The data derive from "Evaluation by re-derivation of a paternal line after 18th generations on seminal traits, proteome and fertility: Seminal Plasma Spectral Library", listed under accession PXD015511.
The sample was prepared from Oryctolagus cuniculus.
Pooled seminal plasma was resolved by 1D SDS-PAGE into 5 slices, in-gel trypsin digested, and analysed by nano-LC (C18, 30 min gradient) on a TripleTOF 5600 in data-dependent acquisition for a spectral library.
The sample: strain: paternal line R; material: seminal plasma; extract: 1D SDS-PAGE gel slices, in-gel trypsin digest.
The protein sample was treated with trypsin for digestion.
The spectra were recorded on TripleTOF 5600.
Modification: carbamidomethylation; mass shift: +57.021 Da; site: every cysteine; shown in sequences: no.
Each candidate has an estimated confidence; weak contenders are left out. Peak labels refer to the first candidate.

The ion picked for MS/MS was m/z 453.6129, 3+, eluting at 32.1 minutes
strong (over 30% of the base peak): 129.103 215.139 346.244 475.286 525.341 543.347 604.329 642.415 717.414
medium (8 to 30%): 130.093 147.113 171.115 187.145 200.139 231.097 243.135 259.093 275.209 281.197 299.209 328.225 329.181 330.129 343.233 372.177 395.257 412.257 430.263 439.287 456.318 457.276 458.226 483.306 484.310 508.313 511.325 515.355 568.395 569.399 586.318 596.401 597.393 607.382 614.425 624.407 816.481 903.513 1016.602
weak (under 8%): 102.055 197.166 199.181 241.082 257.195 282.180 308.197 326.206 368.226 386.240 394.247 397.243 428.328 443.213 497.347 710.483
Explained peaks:
129.103	y1-H2O
604.329	y5
717.414	y6
642.415	b6
475.286	y4
543.347	b5
215.139	int(TL)
525.341	b5-H2O
346.244	y3
275.209	y2
200.139	int(AK)
586.318	y5-H2O
624.407	b6-H2O
243.135	int(LE)
187.145	int(TL-CO)
903.513	y8
456.318	b4
457.276	y4-H2O
372.177	int(LEE)
259.093	int(EE)
614.425	a6
147.113	y1
1016.602	y9
343.233	b3
330.129	int(EEA)
458.226	int(EEAK)
515.355	a5
328.225	int(TLL)
231.097	int(EE-CO)
329.181	int(EAK)
439.287	b4-NH3
816.481	y7
102.055	imm E
443.213	int(LEEA)
257.195	y2-H2O
241.082	int(EE-H2O)
326.206	b3-NH3
First choice: KTLLSVLEEAKK
Confidence: 0.99
Molecular formula: C61H111N15O19
Error: -0.9 ppm
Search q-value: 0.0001
Taxon: Oryctolagus cuniculus
Measured neutral mass: 1357.817 Da
Order not fixed by the main ion series: K1-L3